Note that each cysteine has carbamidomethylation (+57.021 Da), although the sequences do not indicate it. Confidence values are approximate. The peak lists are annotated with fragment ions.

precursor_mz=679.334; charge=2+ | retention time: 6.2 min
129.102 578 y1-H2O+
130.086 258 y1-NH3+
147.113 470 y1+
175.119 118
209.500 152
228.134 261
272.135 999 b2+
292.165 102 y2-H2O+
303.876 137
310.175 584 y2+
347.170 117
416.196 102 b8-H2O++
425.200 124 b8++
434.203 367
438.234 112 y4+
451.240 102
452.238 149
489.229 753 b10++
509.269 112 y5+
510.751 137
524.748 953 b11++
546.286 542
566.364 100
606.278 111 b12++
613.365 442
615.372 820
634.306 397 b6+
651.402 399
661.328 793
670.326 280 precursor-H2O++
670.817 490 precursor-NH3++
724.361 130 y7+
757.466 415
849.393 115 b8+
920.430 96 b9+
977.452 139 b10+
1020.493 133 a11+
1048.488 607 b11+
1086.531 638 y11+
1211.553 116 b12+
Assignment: RDPAGHSQAGAYK (very strong, 99%)
Modified residues: none
Elemental formula: C57H88N20O19
Matched intensity: 62%
Order taken from the database: R1-D2, P3-H6, S7-Q8

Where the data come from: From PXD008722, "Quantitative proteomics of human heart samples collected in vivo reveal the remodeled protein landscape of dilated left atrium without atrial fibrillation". Organism of origin: Homo sapiens. Proteolysis was carried out with trypsin. Instrument and fragmentation method: Q Exactive, HCD.